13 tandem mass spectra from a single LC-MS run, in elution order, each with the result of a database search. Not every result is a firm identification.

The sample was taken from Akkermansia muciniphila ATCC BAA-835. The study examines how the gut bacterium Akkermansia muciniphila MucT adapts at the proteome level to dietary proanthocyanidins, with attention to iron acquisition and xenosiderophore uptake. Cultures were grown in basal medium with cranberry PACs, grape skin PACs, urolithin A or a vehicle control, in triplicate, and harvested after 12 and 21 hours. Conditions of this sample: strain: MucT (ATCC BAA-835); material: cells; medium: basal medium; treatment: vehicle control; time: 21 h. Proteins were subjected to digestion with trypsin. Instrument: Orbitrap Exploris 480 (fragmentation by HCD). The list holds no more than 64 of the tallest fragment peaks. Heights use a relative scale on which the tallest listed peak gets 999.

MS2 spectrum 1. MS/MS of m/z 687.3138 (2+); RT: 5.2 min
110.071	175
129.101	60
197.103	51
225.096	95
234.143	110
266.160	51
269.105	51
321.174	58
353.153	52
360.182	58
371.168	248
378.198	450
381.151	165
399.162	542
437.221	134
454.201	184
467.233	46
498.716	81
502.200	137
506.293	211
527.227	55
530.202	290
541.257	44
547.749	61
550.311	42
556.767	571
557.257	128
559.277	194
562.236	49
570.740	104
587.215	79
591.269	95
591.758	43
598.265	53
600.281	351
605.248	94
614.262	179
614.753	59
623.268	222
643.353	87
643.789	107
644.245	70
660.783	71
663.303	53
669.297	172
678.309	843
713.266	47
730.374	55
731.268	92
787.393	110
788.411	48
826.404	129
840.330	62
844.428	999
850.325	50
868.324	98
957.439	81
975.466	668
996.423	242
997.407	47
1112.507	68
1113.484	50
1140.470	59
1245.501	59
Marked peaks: -
Call: no confident match

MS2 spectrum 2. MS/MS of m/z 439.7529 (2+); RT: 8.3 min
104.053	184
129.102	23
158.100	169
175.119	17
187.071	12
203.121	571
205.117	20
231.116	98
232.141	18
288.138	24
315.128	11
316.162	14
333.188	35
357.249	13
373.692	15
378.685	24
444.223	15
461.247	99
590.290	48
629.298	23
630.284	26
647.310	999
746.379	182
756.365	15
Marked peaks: -
Call: none found
Seems to contain ions of: MVGEQTGR, charge 2, m/z 439.21; its peaks: y1 175.119, b2 231.116, y2 232.141, b3 288.138, y3 333.188, y4 461.247, y5 590.290, y6 647.310, y7 746.379

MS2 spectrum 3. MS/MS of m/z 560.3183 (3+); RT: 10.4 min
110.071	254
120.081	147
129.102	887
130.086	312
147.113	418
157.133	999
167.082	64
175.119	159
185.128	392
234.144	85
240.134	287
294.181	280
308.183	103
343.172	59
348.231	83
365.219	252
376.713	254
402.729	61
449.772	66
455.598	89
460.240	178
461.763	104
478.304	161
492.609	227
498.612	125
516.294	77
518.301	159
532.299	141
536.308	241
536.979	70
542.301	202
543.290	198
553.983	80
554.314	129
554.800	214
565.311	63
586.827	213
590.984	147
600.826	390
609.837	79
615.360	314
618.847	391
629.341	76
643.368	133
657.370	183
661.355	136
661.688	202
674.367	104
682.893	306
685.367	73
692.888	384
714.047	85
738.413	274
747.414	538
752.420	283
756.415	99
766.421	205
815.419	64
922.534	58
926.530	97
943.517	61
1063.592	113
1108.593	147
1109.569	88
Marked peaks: -
Call: no confident match

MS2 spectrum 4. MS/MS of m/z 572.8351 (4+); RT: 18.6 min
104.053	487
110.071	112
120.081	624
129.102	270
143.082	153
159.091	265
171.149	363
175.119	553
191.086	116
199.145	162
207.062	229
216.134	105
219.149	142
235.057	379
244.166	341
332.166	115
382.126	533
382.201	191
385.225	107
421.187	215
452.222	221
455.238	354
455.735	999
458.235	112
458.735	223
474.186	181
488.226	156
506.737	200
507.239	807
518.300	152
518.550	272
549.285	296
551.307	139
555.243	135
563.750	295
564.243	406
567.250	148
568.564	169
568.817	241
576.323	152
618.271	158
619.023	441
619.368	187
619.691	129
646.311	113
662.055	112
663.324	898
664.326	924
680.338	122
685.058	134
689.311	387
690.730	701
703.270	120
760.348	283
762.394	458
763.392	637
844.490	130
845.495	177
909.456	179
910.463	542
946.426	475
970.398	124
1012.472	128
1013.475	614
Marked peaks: -
Call: no peptide assigned
Seems to contain ions of: MCFVNKMDR, charge 2, m/z 572.26; its peaks: y1 175.119, b2 235.057, b3 382.126, y3 421.187, y4 549.285, y5 663.324, y6 762.394, y7 909.456, y8 1012.472

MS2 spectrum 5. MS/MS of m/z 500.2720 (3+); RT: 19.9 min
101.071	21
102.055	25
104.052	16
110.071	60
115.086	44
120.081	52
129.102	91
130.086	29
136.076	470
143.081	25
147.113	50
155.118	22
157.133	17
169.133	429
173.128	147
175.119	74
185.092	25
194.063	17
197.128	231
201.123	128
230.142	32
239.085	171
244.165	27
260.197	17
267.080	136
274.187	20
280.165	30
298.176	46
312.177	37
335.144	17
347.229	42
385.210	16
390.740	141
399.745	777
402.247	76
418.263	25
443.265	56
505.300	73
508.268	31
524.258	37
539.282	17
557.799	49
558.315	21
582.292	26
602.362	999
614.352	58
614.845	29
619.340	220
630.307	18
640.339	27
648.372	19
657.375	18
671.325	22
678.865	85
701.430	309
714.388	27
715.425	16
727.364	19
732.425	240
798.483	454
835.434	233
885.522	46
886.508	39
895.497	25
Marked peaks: -
Call: unidentified
Seems to contain ions of: YCINSASLK, charge 2, m/z 499.75; its peaks: y1 147.113, y2 260.197, b2 267.080, y3 347.229, y4 418.263, y5 505.300, y6 619.340, y7 732.425, y8 835.434

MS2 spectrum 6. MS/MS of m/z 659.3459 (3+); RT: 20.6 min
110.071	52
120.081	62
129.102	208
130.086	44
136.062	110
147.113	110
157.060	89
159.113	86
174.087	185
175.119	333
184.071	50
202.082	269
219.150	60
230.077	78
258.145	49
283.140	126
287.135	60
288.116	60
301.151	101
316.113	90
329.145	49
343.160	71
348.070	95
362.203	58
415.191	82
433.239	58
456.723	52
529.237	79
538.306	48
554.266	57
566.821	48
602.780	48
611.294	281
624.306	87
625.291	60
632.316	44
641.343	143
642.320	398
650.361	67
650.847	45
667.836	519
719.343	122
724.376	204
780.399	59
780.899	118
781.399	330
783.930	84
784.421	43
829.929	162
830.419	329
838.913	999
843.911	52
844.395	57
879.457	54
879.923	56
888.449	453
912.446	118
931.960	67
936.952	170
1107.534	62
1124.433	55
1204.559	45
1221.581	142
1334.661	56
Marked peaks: -
Call: no confident match

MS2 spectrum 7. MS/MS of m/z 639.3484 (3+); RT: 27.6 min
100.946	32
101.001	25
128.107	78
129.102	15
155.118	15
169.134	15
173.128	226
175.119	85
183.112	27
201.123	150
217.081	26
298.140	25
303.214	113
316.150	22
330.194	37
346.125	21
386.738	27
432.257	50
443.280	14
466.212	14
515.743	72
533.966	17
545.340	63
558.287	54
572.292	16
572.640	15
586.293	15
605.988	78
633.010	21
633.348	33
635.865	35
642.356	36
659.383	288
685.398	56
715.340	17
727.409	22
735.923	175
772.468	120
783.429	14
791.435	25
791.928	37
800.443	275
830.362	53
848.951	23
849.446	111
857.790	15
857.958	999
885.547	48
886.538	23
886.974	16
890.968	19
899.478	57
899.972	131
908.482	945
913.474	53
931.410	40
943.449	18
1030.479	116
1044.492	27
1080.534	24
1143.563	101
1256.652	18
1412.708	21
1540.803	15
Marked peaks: -
Call: no confident match

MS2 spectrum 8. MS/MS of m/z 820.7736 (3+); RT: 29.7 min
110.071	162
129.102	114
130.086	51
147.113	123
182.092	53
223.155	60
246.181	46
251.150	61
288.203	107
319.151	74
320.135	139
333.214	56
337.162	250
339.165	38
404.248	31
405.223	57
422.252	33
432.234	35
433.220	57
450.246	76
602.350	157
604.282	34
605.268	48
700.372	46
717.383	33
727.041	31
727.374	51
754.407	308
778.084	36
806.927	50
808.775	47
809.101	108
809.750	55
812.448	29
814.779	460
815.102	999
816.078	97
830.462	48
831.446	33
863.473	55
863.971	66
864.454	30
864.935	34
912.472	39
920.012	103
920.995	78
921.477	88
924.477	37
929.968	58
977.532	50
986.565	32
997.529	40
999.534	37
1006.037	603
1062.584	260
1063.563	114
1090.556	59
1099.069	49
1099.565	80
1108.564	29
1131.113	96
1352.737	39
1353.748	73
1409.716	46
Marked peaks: -
Call: unidentified

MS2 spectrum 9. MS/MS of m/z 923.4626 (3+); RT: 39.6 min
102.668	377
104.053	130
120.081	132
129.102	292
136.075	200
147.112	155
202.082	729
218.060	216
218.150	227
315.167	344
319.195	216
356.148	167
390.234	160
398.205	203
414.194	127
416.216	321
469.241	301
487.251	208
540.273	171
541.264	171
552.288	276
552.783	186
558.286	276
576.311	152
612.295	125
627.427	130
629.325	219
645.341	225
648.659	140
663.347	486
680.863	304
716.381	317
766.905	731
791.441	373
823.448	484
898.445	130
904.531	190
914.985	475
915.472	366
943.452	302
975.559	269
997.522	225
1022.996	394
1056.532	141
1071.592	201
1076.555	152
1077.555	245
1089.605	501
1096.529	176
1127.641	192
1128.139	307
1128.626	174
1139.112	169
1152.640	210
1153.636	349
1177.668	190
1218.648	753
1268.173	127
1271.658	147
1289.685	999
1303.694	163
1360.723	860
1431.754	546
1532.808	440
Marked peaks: -
Call: none found
Seems to contain ions of: SNITAAAENAIKSWATAK, charge 2, m/z 923.99; its peaks: y1 147.112, b2 202.082, y2 218.150, b3 315.167, y3 319.195, y4 390.234, b4 416.216, b5 487.251, b6 558.286, y5 576.311, b7 629.325, y6 663.347, y7 791.441, y8 904.531, b10 943.452, y9 975.559, b11 1056.532, y10 1089.605, y11 1218.648, b13 1271.658, y12 1289.685, y13 1360.723, y14 1431.754, y15 1532.808

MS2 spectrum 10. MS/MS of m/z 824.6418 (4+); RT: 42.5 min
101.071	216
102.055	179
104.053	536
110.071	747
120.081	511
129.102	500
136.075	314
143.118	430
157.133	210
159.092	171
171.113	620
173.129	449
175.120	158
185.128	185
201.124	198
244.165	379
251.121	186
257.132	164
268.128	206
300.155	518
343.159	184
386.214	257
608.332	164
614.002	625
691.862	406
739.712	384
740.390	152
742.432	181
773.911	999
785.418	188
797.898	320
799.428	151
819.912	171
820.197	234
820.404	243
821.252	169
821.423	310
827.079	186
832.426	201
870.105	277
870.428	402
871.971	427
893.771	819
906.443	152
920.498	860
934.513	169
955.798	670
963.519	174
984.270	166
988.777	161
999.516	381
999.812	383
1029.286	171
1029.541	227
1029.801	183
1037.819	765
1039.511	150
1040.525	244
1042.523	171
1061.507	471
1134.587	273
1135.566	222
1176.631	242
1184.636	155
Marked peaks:
175.120,y1
691.862,y12++
797.898,y14++
739.712,y19+++
827.079,y21+++
870.105,y22+++
893.771,y23+++
955.798,y24+++
1037.819,y26+++
1061.507,y27+++
185.128,b2
300.155,b3
157.133,a2
101.071,imm Q
102.055,imm E
104.053,imm M
110.071,imm H
120.081,imm F
159.092,imm W
Call: IADMWAEFDIRDHTPDGTFQTALEGFRR
Match probability: 90%
Alternatives: -
Precursor mass error: -4.1 ppm
Explained intensity: 37%
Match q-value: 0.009
Stretches of unproven order: F8-D9, I10-T14, P15-D16, G17-R27

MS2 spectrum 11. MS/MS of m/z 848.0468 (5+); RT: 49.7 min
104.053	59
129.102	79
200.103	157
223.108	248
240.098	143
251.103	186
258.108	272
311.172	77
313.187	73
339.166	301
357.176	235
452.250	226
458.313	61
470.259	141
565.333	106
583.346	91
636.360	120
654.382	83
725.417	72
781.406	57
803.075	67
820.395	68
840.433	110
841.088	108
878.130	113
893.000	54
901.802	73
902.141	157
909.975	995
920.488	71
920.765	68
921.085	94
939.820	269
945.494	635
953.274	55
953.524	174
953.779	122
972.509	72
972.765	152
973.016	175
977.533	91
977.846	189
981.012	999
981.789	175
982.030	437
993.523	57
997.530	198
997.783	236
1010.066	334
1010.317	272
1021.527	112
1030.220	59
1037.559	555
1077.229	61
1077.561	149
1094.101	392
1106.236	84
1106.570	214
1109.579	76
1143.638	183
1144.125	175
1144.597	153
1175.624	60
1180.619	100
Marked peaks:
458.313,y4
982.030,y16++
840.433,y21+++
878.130,y22+++
901.802,y23+++
939.820,y24+++
977.533,y25+++
1077.229,y28+++
1106.236,y29+++
251.103,b2
1175.624,b11
973.016,y16-H2O++
452.250,b8-NH3++
223.108,a2
104.053,imm M
902.141,y23+++ isotope
1077.561,y28+++ isotope
1106.570,y29+++ isotope
Call: SYVTLDKISPAMINALIAQEDSRFREHPGYDFLGILR
Match probability: 75%
Alternatives: -
Likely interfering peptide: EQVLLAAPEGELLAVMKDGTVGFR, charge 3, m/z 848.45; its peaks: b2 258.108, b3 357.176, b4 470.259, b5 583.346, b6 654.382, b7 725.417, y10 1109.579, y11 1180.619

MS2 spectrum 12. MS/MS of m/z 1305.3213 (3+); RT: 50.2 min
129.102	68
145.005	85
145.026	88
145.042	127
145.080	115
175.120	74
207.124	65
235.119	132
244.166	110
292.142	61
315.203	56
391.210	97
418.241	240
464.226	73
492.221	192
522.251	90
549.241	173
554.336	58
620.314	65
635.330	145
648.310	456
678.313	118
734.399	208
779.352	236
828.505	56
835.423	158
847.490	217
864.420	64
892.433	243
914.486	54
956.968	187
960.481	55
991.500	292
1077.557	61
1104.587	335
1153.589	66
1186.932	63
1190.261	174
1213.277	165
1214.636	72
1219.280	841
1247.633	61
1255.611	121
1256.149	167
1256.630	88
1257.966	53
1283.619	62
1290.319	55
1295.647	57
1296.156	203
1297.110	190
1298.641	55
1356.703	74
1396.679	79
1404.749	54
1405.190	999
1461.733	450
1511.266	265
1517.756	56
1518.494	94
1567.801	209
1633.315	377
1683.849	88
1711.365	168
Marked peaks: -
Call: unassigned

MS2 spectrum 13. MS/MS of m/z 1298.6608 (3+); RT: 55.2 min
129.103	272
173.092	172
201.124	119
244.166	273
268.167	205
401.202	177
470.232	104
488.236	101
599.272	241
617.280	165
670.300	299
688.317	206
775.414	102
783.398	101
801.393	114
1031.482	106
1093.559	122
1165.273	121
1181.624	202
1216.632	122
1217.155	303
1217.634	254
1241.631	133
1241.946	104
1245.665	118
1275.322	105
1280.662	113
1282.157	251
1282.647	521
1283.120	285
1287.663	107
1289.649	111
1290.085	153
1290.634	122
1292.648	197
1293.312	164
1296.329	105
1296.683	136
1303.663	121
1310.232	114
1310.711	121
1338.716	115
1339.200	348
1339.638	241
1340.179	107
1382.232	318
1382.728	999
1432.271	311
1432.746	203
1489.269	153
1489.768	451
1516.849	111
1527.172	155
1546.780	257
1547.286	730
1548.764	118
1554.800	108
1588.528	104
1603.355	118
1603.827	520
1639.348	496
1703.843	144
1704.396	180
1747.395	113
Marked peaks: -
Call: unidentified